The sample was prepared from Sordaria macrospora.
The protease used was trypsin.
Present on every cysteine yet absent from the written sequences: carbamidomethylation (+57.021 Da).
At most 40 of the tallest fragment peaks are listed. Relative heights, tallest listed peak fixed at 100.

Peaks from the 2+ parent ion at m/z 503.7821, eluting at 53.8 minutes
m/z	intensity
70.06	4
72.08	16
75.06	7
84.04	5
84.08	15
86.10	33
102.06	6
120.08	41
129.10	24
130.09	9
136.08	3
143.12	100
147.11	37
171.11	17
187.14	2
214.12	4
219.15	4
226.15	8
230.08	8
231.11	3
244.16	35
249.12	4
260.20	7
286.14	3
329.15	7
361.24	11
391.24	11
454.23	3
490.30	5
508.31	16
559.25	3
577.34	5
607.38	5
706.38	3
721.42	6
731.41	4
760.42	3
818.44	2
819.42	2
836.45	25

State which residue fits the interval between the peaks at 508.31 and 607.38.
Taking the difference yields 99.07, in agreement with valine (V), residue mass 99.07.

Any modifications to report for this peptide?
No, there is none to report.

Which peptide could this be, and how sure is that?
- GIDNVFTLK (confidence 99%)

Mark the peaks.
147.11 → y1
260.20 → y2
361.24 → y3
508.31 → y4
607.38 → y5
721.42 → y6
836.45 → y7
171.11 → b2
286.14 → b3
129.10 → y1-H2O
130.09 → y1-NH3
490.30 → y4-H2O
818.44 → y7-H2O
819.42 → y7-NH3
143.12 → a2
214.12 → internal NV
230.08 → internal DN
231.11 → internal FT-H2O
249.12 → internal FT
329.15 → internal DNV
72.08 → immonium V
84.08 → immonium K-NH3
86.10 → immonium L/I
120.08 → immonium F